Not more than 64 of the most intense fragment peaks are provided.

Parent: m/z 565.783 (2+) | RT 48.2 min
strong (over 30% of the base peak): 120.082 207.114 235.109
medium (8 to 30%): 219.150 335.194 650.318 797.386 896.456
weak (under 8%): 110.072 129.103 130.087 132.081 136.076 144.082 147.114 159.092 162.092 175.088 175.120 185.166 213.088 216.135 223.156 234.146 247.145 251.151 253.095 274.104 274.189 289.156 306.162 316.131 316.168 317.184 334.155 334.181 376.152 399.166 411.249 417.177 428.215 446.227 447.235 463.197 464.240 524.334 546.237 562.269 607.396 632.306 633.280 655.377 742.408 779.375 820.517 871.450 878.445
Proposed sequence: SFVFWETSK 0.99
Mods: none
Molecular formula: C55H75N11O15
Theoretical neutral mass: 1129.5444 Da
Explained intensity: 81%
From protein: Raftlin-2 (RFTN2, Q52LD8)
Position in protein: 301-309
Residues the ladder does not order: S1-F2
Annotated peaks: 120.082: imm(F); 129.103: y1-H2O; 130.087: y1-NH3; 147.114: y1; 159.092: imm(W); 207.114: a2; 216.135: y2-H2O; 219.150: internal-FV-CO; 234.146: y2; 235.109: b2; 247.145: internal-FV; 306.162: internal-FW-CO; 316.131: internal-WE; 316.168: b3-H2O; 317.184: y3-H2O; 334.155: internal-FW; 334.181: b3; 335.194: y3; 399.166: internal-WET-H2O; 417.177: internal-WET; 446.227: y4-H2O; 463.197: internal-FWE; 464.240: y4; 562.269: internal-VFWE; 632.306: y5-H2O; 650.318: y5; 779.375: y6-H2O; 797.386: y6; 878.445: y7-H2O; 896.456: y7

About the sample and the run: This sample is of Homo sapiens origin. Fragmentation used: HCD.